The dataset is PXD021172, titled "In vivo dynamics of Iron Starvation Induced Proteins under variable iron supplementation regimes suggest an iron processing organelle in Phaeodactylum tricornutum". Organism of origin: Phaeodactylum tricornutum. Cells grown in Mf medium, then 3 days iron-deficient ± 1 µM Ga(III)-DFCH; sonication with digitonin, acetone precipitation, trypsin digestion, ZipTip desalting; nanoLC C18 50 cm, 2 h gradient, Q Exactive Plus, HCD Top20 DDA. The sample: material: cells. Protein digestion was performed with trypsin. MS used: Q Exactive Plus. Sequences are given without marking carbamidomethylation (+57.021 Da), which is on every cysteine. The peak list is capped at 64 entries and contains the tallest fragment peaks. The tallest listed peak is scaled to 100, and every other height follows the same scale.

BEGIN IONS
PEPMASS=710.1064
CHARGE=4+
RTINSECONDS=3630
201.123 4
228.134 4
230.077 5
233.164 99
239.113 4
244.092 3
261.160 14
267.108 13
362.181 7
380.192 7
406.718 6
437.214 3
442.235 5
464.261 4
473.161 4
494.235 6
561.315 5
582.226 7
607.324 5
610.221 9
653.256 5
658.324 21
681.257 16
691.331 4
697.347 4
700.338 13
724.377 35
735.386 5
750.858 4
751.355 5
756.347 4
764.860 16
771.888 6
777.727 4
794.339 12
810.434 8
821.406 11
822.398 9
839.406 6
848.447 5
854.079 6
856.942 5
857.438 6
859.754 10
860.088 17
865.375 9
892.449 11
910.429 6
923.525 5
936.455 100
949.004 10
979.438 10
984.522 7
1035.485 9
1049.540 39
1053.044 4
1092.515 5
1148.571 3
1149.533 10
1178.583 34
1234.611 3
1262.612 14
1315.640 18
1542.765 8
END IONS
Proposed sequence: FINDQDHALAAVGGIHELPDYTWVR
Confidence: 99%
Molecular formula: C129H189N35O38; Monoisotopic mass: 2836.3933 Da; Intensity explained: 67%; Bond coverage: 14 of 24; Species: Phaeodactylum tricornutum; Neutral mass: 2836.396 Da
Peak assignments:
561.315: y4
724.377: y5
839.406: y6
936.455: y7
1049.540: y8
1178.583: y9
1315.640: y10
658.324: y10++
1542.765: y13
771.888: y13++
856.942: y15++
892.449: y16++
949.004: y17++
984.522: y18++
1053.044: y19++
859.754: y23+++
261.160: b2
233.164: a2
228.134: internal-IN
230.077: internal-ND
239.113: internal-HE-CO
244.092: internal-DQ
267.108: internal-HE
362.181: internal-IHE-H2O
380.192: internal-IHE
437.214: internal-DHAL
473.161: internal-NDQD
857.438: y15++ isotope
860.088: y23+++ isotope
Probable second peptide in the scan: DLKPENLLLLSSDNDSNIK (3+), giving b6 697.347, b7 810.434, y9 979.438, y10 1092.515